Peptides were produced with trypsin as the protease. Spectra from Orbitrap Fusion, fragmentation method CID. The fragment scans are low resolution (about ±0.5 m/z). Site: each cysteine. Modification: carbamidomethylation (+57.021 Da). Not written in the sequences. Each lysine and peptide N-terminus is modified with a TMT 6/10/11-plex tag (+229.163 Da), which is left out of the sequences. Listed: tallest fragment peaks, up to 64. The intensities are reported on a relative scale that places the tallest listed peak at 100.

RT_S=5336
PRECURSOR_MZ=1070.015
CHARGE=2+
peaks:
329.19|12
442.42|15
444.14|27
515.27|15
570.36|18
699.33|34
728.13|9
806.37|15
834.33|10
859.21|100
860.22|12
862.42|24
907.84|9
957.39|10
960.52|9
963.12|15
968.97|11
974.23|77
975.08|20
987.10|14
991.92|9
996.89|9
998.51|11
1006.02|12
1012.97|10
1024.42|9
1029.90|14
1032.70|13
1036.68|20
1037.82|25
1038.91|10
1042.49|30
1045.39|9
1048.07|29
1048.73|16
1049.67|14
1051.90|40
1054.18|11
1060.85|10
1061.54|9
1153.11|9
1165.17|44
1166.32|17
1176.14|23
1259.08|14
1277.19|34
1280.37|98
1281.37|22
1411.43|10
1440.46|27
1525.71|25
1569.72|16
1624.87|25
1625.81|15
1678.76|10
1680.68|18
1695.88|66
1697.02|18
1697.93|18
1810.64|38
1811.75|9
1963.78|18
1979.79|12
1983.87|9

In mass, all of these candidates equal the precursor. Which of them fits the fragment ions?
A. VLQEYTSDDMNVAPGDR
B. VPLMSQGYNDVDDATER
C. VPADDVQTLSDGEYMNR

Pick A, VLQEYTSDDMNVAPGDR. Number of matched b and y ions: 23 for A, 2 for B and 2 for C.

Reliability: almost certain, 99%
Fragment assignments:
| m/z | ion |
|---|---|
| 329.19 | b1+ |
| 442.42 | b2+ |
| 444.14 | y4+ |
| 515.27 | y5+ |
| 570.36 | b3+ |
| 699.33 | b4+ |
| 728.13 | y7+ |
| 834.33 | a5+ |
| 859.21 | y8+ |
| 860.22 | y8+ isotope |
| 862.42 | b5+ |
| 974.23 | y9+ |
| 975.08 | y9+ isotope |
| 1060.85 | precursor-H2O++ |
| 1165.17 | b8+ |
| 1166.32 | b8+ isotope |
| 1176.14 | y11+ |
| 1277.19 | y12+ |
| 1280.37 | b9+ |
| 1281.37 | b9+ isotope |
| 1411.43 | b10+ |
| 1440.46 | y13+ |
| 1525.71 | b11+ |
| 1569.72 | y14+ |
| 1624.87 | b12+ |
| 1625.81 | b12+ isotope |
| 1678.76 | b13-NH3+ |
| 1695.88 | b13+ |
| 1697.02 | b13+ isotope |
| 1810.64 | y16+ |
| 1811.75 | y16+ isotope |